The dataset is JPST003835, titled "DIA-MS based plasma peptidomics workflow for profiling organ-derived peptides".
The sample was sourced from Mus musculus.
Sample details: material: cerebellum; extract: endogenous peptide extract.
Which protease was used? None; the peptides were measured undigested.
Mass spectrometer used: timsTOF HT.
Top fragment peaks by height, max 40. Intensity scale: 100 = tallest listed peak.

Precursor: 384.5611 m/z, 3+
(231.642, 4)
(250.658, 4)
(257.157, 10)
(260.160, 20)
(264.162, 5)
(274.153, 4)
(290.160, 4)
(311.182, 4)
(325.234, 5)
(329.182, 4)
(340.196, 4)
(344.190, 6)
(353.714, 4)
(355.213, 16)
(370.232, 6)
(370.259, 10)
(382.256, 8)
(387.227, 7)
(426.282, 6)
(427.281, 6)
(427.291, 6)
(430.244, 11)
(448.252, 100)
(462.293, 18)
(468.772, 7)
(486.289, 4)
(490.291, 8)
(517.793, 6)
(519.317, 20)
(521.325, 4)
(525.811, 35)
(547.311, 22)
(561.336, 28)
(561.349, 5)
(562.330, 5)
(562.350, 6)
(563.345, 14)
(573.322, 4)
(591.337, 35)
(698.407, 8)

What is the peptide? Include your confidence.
{"TPRVHISSVR": 0.99}

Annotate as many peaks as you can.
448.25 y4; 561.34 y5; 698.41 y6; 525.81 y9^2; 355.21 b3; 591.34 b5; 257.16 y2-17; 344.19 y3-17; 430.24 y4-18; 468.77 y8-17^2; 573.32 b5-18; 387.23 b7-18^2; 563.35 a5; 490.29 internal PRVH

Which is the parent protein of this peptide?
Neurofilament light polypeptide (Nefl, P08551), residues 21 to 30.

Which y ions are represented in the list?
y4, y5, y6 and y9.

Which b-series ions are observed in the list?
b3 and b5.

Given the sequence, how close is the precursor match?
The m/z calculates to 384.5596, so the error is +3.8 ppm.